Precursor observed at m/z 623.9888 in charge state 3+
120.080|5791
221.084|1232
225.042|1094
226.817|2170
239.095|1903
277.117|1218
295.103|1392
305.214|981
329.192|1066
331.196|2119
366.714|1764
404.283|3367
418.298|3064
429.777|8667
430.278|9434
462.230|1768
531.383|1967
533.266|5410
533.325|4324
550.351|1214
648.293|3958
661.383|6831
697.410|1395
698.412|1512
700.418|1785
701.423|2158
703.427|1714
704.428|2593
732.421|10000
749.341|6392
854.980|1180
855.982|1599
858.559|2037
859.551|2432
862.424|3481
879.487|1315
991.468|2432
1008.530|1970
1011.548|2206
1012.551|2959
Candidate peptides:
- (tmtpro)-VEQAFELTDASAER (99%)
Modified residues: a TMTpro tag on the N-terminus | Error: +0.3 ppm | Explained intensity: 52% | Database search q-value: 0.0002 | Observed mass: 1868.945 Da
Fragment matches:
ion	m/z
Imm-F	120.080
FE internal	277.117
tag ion	305.214
b1	404.283
y4	462.230
y5	533.266
b2	533.325
y6	648.293
b3	661.383
a4	704.428
b4	732.421
y7	749.341
y8	862.424
b5	879.487
y9	991.468
b6	1008.530

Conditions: The digesting enzyme was trypsin. The experiment used Orbitrap Fusion Lumos as its mass spectrometer.